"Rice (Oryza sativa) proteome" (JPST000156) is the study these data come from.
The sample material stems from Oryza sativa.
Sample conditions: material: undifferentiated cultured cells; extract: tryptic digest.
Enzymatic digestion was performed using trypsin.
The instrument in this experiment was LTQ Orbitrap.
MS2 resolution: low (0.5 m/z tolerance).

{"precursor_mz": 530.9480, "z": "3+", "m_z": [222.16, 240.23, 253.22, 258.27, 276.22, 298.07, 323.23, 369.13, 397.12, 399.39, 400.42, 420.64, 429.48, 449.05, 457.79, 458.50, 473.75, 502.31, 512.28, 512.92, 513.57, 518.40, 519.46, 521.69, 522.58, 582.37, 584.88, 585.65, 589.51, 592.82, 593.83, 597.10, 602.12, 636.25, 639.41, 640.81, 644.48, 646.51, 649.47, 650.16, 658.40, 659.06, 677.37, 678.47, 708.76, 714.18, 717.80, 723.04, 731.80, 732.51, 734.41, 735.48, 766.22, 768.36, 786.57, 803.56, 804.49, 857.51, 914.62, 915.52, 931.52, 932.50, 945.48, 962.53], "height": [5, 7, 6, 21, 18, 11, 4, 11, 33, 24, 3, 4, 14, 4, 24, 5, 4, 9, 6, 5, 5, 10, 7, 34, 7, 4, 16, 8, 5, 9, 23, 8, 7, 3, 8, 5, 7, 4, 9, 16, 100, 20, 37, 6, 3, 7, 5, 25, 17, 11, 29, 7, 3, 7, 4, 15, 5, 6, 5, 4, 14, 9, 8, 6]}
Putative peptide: RIEMFGPNKLEEK - almost certain
Mods: none; Calculated mass: 1589.8236 Da; Bond coverage: 8 of 12; Measured neutral mass: 1589.822 Da; Residues whose order the peaks leave open: R1-E3, M4-F5, P7-N8
Peak identities: 276.22 [y2+], 518.40 [y4+], 646.51 [y5+], 857.51 [y7+], 429.48 [y7++], 914.62 [y8+], 457.79 [y8++], 597.10 [y10++], 399.39 [b3+], 677.37 [b5+], 734.41 [b6+], 945.48 [b8+], 593.83 [b10++], 658.40 [b11++], 723.04 [b12++], 258.27 [y2-H2O+], 253.22 [b2-NH3+], 512.28 [b4-H2O+], 584.88 [b10-H2O++], 502.31 [a4+], 649.47 [b11-H2O++ or a5+], 400.42 [b3+ isotope], 678.47 [b5+ isotope], 735.48 [b6+ isotope]